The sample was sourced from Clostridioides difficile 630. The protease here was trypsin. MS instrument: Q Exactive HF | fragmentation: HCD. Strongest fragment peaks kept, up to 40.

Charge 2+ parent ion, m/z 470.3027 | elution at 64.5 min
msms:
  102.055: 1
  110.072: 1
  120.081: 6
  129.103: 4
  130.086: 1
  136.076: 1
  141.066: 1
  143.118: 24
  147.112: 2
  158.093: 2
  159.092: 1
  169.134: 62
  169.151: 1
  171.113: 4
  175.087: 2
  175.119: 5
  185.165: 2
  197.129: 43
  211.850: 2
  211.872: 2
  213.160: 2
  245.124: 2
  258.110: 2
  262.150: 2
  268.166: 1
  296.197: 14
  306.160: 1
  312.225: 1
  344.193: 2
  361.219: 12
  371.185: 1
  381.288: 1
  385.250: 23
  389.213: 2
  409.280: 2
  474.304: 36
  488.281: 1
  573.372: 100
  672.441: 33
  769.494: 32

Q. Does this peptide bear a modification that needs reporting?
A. Modifications to report: none.

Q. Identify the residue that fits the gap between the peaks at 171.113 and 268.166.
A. The match is proline (P): gap 97.053, residue mass 97.053.

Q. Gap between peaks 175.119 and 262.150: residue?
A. The interval measures 87.031 and matches serine (S), residue mass 87.032.

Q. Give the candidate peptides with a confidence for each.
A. GLPVVIVSR
Assignment confidence: high
Alternative assignments: none in contention

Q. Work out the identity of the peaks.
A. 143.118 -> a2 | 158.093 -> y1-NH3 | 169.134 -> int PV-CO | 171.113 -> b2 | 175.119 -> y1 | 185.165 -> int VI-CO | 197.129 -> int PV | 213.160 -> int VI | 245.124 -> y2-NH3 | 262.150 -> y2 | 268.166 -> b3 | 296.197 -> int PVV | 344.193 -> y3-NH3 | 361.219 -> y3 | 385.250 -> y7²⁺ | 409.280 -> int LPVV | 474.304 -> y4 | 573.372 -> y5 | 672.441 -> y6 | 769.494 -> y7

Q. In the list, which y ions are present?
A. y1, y2, y3, y4, y5, y6 and y7.

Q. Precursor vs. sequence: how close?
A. Theory gives m/z 470.3029; the error is then -0.5 ppm.

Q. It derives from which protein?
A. asparaginase (ansB, Q182K2), residues 261 to 269.